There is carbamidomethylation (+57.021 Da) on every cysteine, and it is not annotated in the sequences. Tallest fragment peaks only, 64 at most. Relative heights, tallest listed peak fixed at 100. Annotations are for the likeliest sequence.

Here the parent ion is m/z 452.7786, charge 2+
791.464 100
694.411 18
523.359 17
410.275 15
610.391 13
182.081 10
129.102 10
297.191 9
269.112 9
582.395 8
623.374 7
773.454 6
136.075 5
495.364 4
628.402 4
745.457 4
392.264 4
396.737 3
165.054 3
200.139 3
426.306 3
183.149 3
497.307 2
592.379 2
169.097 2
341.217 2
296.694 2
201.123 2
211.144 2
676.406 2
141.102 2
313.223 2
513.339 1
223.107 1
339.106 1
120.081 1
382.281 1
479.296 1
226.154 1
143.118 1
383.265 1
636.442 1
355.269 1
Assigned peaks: y1 (182.08); y2 (269.11); y5 (623.37); y6 (694.41); y7 (791.46); b2 (211.14); b4 (410.28); b5 (523.36); b6 (636.44); y6-H2O (676.41); y7-H2O (773.45); b4-H2O (392.26); a2 (183.15); a4 (382.28); a5 (495.36); int(PA-CO) (141.10); int(PA) (169.10); int(AK) (200.14); int(LS) (201.12); int(PAK) (297.19); int(AKI) (313.22); int(KIL) (355.27); int(AKIL) (426.31); int(PAKILS) (610.39); imm Y (136.08)
Likeliest peptide: IPAKILSY, probability 99%
PTMs: none
Molecular formula: C44H73N9O11
Monoisotopic mass: 903.5430 Da
Share of listed intensity explained: 83%
Backbone bonds with an ion: 7 of 7
Measured neutral mass: 903.543 Da

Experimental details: Conditions of this sample: organism: Homo sapiens infected with Mycobacterium bovis BCG; strain: THP-1; material: macrophage-like cells (PMA-differentiated); treatment: infection with BCG-GFP; extract: HLA class I-bound peptides (W6/32 immunoprecipitation); fraction: pooled odd HPLC fractions. Digestion enzyme: none used. These spectra were measured on Orbitrap Fusion Lumos.